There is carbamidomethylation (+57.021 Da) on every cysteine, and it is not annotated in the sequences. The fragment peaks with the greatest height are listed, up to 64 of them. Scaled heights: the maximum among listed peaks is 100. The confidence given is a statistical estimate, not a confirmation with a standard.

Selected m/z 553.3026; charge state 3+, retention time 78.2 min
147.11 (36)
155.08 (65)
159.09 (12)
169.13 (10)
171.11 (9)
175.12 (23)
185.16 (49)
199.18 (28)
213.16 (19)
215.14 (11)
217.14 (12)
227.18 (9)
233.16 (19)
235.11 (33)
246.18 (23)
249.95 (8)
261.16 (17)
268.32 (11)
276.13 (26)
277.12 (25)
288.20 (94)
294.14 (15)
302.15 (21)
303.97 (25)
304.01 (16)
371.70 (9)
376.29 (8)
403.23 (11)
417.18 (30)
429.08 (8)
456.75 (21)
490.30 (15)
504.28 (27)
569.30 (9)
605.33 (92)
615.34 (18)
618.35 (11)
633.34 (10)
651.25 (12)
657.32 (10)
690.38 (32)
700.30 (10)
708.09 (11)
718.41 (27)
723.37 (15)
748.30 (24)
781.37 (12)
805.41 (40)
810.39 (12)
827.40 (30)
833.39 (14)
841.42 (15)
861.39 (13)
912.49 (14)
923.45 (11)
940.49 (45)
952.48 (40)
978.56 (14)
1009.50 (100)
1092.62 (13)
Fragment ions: y1 +R 175.12, y2 +I 288.20, y3 +D 403.23, y4 +T 504.28, y5 +T 605.33, y6 +I 718.41, y10 1092.62, y11^2 +H 615.34, y13^2 +SE 723.37, b2 +VL 213.16, b8 827.40, b9 +L 940.49, a2 185.16
Rank 1: VLSEHGFGLITTDIR (very strong)
Mods: none
Theoretical neutral mass: 1656.8835 Da
Intensity explained: 33%
Backbone bonds with an ion: 10 of 14

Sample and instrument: Sampled organism(s): Bos taurus. Protease: trypsin. Run on Q Exactive, fragmented with HCD.